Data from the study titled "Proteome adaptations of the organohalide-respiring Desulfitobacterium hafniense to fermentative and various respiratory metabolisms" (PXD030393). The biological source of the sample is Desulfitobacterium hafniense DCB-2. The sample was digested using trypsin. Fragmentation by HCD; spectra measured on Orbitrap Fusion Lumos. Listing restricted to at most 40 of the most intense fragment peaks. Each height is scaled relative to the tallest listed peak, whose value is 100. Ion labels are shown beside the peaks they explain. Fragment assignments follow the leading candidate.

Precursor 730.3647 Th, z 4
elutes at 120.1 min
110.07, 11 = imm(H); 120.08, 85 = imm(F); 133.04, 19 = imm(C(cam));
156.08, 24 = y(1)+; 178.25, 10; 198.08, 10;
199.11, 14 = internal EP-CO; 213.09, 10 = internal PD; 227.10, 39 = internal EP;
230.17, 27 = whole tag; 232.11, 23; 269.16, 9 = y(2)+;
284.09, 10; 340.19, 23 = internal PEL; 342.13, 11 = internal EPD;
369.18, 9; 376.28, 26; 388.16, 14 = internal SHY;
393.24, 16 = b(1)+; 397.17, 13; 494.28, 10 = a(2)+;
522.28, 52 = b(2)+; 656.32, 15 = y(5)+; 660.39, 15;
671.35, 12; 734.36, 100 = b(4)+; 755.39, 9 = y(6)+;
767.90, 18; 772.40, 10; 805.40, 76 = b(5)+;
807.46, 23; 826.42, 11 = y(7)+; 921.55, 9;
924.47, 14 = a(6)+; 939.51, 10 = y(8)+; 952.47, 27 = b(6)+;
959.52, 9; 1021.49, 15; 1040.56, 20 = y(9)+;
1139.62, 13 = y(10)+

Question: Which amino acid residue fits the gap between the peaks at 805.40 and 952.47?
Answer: The distance between the peaks is 147.07, which fits the residue mass of phenylalanine (F), 147.07.

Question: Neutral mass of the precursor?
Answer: Result 2917.430 Da; calc: (m/z − 1.00728) × 4.

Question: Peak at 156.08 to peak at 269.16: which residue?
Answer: For a gap of 113.08, the match is leucine or isoleucine (L/I), with residue mass 113.08.

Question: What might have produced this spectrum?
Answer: [TMT6plex]-YEPDAFC[Carbamidomethyl]VNDPELVTLAVSHYLH [very strong, 99%]

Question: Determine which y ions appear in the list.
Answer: y1, y2, y5, y6, y7, y8, y9 and y10.

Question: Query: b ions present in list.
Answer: b1, b2, b4, b5 and b6.

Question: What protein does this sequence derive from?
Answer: Hydrogen:quinone oxidoreductase (Dhaf_2742, B8FWF6), residues 154 to 176.